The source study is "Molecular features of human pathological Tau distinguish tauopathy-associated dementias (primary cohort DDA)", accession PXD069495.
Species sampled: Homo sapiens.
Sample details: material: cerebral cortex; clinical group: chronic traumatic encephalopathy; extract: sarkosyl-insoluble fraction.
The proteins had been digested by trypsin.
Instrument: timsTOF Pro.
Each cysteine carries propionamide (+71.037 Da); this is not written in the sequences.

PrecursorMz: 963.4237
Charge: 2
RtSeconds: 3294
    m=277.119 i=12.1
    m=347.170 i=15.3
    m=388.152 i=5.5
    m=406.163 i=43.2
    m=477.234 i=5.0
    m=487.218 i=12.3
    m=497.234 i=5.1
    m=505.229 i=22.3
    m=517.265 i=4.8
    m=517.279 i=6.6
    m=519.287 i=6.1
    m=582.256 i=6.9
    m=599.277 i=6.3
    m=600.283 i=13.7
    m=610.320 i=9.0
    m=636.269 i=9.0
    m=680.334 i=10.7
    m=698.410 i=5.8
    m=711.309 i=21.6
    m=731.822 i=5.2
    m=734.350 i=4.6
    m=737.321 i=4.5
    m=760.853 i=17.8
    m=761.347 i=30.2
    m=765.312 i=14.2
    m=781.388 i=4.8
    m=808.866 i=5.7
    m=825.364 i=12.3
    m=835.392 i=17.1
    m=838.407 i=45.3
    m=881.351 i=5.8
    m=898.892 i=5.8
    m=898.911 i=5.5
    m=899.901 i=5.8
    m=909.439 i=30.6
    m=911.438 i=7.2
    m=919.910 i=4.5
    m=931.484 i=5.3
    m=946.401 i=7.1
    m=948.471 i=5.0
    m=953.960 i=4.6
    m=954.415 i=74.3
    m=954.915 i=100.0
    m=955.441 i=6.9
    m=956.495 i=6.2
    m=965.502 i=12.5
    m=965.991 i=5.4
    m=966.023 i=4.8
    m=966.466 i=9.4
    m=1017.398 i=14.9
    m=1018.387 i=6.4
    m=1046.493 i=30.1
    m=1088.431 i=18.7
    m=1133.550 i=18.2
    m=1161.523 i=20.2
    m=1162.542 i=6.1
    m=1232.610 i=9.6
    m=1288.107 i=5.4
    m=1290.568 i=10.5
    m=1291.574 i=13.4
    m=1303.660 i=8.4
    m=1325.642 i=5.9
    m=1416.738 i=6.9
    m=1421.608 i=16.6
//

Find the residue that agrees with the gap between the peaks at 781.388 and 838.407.
The gap comes to 57.019. The residue that fits is glycine (G), residue mass 57.021.

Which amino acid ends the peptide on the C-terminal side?
Arginine (R)

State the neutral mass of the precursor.
1924.833 Da, from (m/z − 1.00728) × 2.

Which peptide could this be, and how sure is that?
EFEVMEDHAGTYGLGDR
Chance of being right: 99%
Other candidates: none

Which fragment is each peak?
954.915: precursor-NH3++, 954.415: precursor-H2O++, 838.407: y8, 406.163: b3, 909.439: y9, 761.347: y14++ iso1, 1046.493: y10, 505.229: b4, 711.309: y13++, 1161.523: y11, 1088.431: b9, 760.853: y14++, 1421.608: y13, 347.170: y3, 1017.398: b8, 765.312: b6, 1291.574: y12 iso1, 487.218: b4-H2O, 825.364: y15++, 277.119: b2, 680.334: y6, 1290.568: y12, 636.269: b5, 517.279: y5, 898.892: y16++, 388.152: b3-H2O, 477.234: a4, 781.388: y7, 737.321: a6

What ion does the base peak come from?
Ion precursor-NH3++ is the peak at m/z 954.915: the whole peptide after loss of ammonia.

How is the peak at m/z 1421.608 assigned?
The peak at m/z 1421.608 is the ion y13, which here means the last 13 residues (MEDHAGTYGLGDR), charge 1+.

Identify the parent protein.
Microtubule-associated protein tau (MAPT, P10636), residues 7 to 23.

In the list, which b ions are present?
b2, b3, b4, b5, b6, b8 and b9.